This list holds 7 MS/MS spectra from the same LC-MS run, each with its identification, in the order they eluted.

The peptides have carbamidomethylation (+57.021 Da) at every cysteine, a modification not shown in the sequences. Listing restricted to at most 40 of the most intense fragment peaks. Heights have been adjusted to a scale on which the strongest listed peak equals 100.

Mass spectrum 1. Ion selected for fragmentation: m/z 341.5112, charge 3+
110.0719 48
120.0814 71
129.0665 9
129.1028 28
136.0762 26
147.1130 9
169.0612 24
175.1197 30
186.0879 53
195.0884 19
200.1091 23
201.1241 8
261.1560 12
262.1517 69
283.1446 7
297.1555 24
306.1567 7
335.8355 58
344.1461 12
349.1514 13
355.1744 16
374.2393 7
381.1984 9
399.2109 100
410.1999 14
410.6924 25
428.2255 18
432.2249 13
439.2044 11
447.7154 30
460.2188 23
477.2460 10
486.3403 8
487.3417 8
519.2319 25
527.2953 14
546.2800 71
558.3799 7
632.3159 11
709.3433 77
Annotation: 110.0719 -> Imm-H, 120.0814 -> Imm-F, 136.0762 -> Imm-Y, 175.1197 -> y1, 186.0879 -> int. GQ, 200.1091 -> y3++, 262.1517 -> y2, 297.1555 -> b3-NH3, 335.8355 -> prec-NH3+++, 349.1514 -> int. GQY, 355.1744 -> y5++, 381.1984 -> y3-H2O, 399.2109 -> y3, 410.1999 -> y6-H2O++, 410.6924 -> y6-NH3++, 439.2044 -> y7-NH3++, 447.7154 -> y7++, 460.2188 -> b4-NH3, 477.2460 -> b4, 546.2800 -> y4, 709.3433 -> y5
Peptide call: KGQYFHSR 99%

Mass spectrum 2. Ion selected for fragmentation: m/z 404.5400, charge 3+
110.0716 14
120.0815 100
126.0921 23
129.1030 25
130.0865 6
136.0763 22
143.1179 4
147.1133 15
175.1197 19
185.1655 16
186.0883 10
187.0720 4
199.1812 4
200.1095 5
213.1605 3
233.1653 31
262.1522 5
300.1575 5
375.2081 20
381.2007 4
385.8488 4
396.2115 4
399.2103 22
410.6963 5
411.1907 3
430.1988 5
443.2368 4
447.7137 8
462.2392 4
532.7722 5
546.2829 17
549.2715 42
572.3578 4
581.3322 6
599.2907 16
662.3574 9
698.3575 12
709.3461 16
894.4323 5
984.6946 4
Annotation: 110.0716 -> Imm-H, 120.0815 -> Imm-F, 136.0763 -> Imm-Y, 175.1197 -> y1, 186.0883 -> int. GQ, 200.1095 -> y3++, 262.1522 -> y2, 375.2081 -> b3, 381.2007 -> y3-H2O, 399.2103 -> y3, 410.6963 -> y6-NH3++, 447.7137 -> y7++, 546.2829 -> y4, 709.3461 -> y5, 894.4323 -> y7
Peptide call: [Acetyl]-FKGQYFHSR 99%

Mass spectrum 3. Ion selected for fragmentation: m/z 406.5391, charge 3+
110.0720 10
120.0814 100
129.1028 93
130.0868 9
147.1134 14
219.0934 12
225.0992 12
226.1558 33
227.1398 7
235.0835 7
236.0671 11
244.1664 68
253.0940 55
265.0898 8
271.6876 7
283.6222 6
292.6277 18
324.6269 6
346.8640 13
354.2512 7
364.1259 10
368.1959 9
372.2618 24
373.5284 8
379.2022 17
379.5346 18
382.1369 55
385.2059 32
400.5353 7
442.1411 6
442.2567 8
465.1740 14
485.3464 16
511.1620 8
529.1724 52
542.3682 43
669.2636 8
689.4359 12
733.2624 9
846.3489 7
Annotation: 110.0720 -> Imm-H, 120.0814 -> Imm-F, 129.1028 -> y1-H2O, 130.0868 -> y1-NH3, 147.1134 -> y1, 225.0992 -> a2, 226.1558 -> y2-H2O, 227.1398 -> y2-NH3, 235.0835 -> b2-H2O, 244.1664 -> y2, 253.0940 -> b2, 265.0898 -> b4++, 271.6876 -> y5++, 354.2512 -> y3-H2O, 364.1259 -> b3-H2O, 368.1959 -> y9+++, 372.2618 -> y3, 382.1369 -> b3, 385.2059 -> prec-CH4SO+++, 400.5353 -> prec-H2O+++, 465.1740 -> b4-CH4SO, 485.3464 -> y4, 511.1620 -> b4-H2O, 529.1724 -> b4, 542.3682 -> y5, 669.2636 -> b6-CH4SO, 689.4359 -> y6, 733.2624 -> b6, 846.3489 -> b7
Peptide call: DHEM[Oxidation]FGLKPK 99%
From protein: Flavin-containing monooxygenase 5 (FMO5, P49326)
Species: Homo sapiens

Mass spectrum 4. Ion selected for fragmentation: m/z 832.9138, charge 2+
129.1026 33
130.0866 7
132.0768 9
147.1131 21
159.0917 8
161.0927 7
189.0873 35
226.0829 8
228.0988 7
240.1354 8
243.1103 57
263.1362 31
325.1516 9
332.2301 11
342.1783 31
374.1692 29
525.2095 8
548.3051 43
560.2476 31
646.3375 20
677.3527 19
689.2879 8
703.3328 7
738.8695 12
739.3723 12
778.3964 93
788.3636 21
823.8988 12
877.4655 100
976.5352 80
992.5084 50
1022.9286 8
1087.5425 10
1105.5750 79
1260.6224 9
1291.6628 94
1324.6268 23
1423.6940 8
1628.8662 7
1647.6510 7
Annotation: 129.1026 -> y1-H2O, 130.0866 -> y1-NH3, 147.1131 -> y1, 159.0917 -> Imm-W, 161.0927 -> a2, 189.0873 -> b2, 228.0988 -> b3-H2O, 332.2301 -> y3, 374.1692 -> b4, 548.3051 -> y5, 560.2476 -> b5, 646.3375 -> y11++, 677.3527 -> y6, 689.2879 -> b6, 738.8695 -> y13++, 739.3723 -> y13++ isotope, 778.3964 -> y7, 788.3636 -> b7, 823.8988 -> prec-H2O++, 877.4655 -> y8, 976.5352 -> y9, 1105.5750 -> y10, 1291.6628 -> y11
Peptide call: TSGQWEVVTESEGKK 99%
From protein: Flavin-containing monooxygenase 5 (FMO5, P49326)
Species: Homo sapiens

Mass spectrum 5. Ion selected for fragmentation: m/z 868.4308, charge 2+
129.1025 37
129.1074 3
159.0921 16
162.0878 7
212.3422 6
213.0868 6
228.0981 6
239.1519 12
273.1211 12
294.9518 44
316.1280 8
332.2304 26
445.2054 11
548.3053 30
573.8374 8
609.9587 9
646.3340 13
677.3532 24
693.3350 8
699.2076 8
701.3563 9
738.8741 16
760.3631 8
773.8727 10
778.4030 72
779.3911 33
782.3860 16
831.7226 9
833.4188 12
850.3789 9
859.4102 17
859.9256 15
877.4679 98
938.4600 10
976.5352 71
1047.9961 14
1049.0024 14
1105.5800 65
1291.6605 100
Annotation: 129.1025 -> y1-H2O, 159.0921 -> Imm-W, 273.1211 -> int. SGQ, 332.2304 -> y3, 445.2054 -> b5, 548.3053 -> y5, 646.3340 -> y11++, 677.3532 -> y6, 701.3563 -> y12-H2O++, 738.8741 -> y13++, 773.8727 -> y14-NH3++, 778.4030 -> y7, 782.3860 -> y14++, 859.4102 -> b8, 859.9256 -> prec-NH3++, 877.4679 -> y8, 976.5352 -> y9, 1105.5800 -> y10, 1291.6605 -> y11
Peptide call: ATSGQWEVVTESEGKK 99%
From protein: Flavin-containing monooxygenase 5 (FMO5, P49326)
Species: Homo sapiens

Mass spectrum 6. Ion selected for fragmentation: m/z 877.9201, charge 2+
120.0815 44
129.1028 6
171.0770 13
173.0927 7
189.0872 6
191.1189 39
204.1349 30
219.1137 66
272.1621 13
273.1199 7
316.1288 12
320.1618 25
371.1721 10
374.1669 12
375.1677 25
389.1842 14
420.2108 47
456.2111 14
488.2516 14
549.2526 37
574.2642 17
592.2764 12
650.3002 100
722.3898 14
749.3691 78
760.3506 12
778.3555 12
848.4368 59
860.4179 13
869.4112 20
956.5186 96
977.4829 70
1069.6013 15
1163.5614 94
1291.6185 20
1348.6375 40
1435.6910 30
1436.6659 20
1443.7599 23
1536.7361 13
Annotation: 120.0815 -> Imm-F, 129.1028 -> y1-H2O, 171.0770 -> int. TS-H2O, 173.0927 -> int. AT, 189.0872 -> int. TS, 191.1189 -> a2, 204.1349 -> y2, 219.1137 -> b2, 273.1199 -> int. SGQ, 316.1288 -> int. WE, 320.1618 -> b3, 374.1669 -> int. TSGQ, 389.1842 -> b4-H2O, 420.2108 -> y4, 549.2526 -> y5, 574.2642 -> b6-H2O, 592.2764 -> b6, 650.3002 -> y6, 749.3691 -> y7, 760.3506 -> b7-H2O, 778.3555 -> b7, 848.4368 -> y8, 869.4112 -> prec-NH3++, 977.4829 -> y9, 1163.5614 -> y10, 1291.6185 -> y11, 1348.6375 -> y12, 1536.7361 -> y14
Peptide call: FATSGQWEVVTESEGK 99%
From protein: Flavin-containing monooxygenase 5 (FMO5, P49326)
Species: Homo sapiens

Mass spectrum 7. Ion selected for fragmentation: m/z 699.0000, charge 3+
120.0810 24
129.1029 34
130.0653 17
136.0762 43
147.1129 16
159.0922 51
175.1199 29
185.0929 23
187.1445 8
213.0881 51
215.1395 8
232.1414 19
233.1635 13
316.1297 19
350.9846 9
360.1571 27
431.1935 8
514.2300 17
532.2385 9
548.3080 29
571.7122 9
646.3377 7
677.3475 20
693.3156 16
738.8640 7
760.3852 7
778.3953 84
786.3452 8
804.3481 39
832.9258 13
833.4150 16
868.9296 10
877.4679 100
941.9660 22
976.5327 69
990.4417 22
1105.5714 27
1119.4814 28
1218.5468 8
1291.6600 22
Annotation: 120.0810 -> Imm-F, 129.1029 -> y1-H2O, 147.1129 -> y1, 159.0922 -> Imm-W, 185.0929 -> a2, 213.0881 -> b2, 316.1297 -> int. WE, 360.1571 -> b3, 431.1935 -> b4, 514.2300 -> b5-H2O, 532.2385 -> b5, 548.3080 -> y5, 646.3377 -> y11++, 677.3475 -> y6, 738.8640 -> y13++, 760.3852 -> y7-H2O, 778.3953 -> y7, 786.3452 -> b8-H2O, 804.3481 -> b8, 832.9258 -> y15++, 877.4679 -> y8, 941.9660 -> y17++, 976.5327 -> y9, 990.4417 -> b9, 1105.5714 -> y10, 1119.4814 -> b10, 1218.5468 -> b11, 1291.6600 -> y11
Peptide call: PDFATSGQWEVVTESEGKK 90%
From protein: Flavin-containing monooxygenase 5 (FMO5, P49326)
Species: Homo sapiens

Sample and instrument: The sample derives from Homo sapiens. The peptide ions were fragmented by HCD.